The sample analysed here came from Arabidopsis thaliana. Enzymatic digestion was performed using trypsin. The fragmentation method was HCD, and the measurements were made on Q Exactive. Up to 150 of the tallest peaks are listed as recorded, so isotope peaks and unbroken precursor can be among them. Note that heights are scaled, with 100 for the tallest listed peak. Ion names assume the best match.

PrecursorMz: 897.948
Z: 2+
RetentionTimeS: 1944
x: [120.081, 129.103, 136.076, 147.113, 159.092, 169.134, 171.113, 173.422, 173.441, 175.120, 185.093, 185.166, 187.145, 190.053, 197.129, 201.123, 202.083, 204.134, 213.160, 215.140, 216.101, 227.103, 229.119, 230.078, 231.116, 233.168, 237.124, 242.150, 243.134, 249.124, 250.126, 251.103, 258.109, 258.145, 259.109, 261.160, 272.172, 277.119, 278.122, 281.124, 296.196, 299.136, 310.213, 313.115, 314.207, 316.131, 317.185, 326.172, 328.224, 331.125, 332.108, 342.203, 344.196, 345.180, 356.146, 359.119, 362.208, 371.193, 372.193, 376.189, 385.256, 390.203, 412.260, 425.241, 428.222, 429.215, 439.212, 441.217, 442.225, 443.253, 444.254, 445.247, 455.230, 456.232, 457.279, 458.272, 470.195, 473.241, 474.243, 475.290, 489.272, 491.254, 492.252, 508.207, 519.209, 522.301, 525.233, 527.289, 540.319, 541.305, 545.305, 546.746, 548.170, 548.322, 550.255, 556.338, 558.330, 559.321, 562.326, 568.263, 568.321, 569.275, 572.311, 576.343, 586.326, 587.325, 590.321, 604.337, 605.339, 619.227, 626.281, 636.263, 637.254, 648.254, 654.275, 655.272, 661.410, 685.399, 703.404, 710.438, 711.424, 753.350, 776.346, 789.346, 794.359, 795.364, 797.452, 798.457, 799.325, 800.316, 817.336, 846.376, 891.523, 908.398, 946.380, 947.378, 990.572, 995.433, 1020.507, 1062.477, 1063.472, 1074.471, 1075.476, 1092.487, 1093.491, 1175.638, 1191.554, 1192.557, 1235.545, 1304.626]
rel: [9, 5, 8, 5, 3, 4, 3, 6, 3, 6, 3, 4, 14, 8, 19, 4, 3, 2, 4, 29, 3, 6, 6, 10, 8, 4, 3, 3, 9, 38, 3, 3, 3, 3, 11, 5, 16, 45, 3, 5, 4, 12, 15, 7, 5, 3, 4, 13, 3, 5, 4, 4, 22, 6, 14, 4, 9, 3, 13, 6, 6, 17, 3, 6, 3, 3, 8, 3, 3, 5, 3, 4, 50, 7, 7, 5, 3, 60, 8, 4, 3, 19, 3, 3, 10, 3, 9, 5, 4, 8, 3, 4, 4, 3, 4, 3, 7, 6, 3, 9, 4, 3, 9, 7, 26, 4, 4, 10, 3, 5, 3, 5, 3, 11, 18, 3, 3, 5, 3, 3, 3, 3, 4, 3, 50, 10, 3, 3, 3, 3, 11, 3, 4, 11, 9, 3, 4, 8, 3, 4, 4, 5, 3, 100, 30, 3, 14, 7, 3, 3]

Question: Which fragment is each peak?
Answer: 147.11 = y(1) +K, 568.26 = y(4) +EYE, 794.36 = y(6) +PE, 908.40 = y(7) +N, 995.43 = y(8) +S, 1092.49 = y(9) +P, 546.75 = y(9)^2, 1191.55 = y(10) +V, 277.12 = b(2) +EF, 390.20 = b(3) +L, 491.25 = b(4) +T, 604.34 = b(5) +L, 703.40 = b(6) +V, 129.10 = y(1)-18, 258.15 = y(2)-18, 550.26 = y(4)-18, 776.35 = y(6)-18, 1074.47 = y(9)-18, 259.11 = b(2)-18, 372.19 = b(3)-18, 473.24 = b(4)-18, 586.33 = b(5)-18, 685.40 = b(6)-18, 249.12 = a(2), 362.21 = a(3), 576.34 = a(5), 169.13 = internal-VP-28, 185.09 = internal-PS, 185.17 = internal-LV-28, 187.15 = internal-LT-28, 197.13 = internal-VP, 202.08 = internal-SN, 213.16 = internal-LV, 215.14 = internal-LT, 227.10 = internal-PE, 233.17 = internal-FL-28, 261.16 = internal-FL, 281.12 = internal-PSN-18, 296.20 = internal-TLV-18, 299.14 = internal-PSN, 310.21 = internal-LVP, 314.21 = internal-TLV, 328.22 = internal-LTL, 356.15 = internal-PEE, 475.29 = internal-FLTL, 519.21 = internal-PEEY, 525.23 = internal-PSNPE, 648.25 = internal-PEEYE, 654.28 = internal-PSNPEE, 120.08 = F immonium, 136.08 = Y immonium, 250.13 = a(2) iso1, 278.12 = b(2) iso1, 474.24 = b(4)-18 iso1, 587.33 = b(5)-18 iso1, 605.34 = b(5) iso1, 795.36 = y(6) iso1, 1075.48 = y(9)-18 iso1, 1093.49 = y(9) iso1, 1192.56 = y(10) iso1

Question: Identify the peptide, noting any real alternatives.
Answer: EFLTLVPSNPEEYEK, near certain, 99%

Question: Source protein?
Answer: 3-isopropylmalate dehydratase small subunit 1 (SSU1, Q9ZW85), residues 90 to 104; number of other genes with the same peptide: 2.

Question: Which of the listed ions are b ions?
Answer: b2, b3, b4, b5 and b6.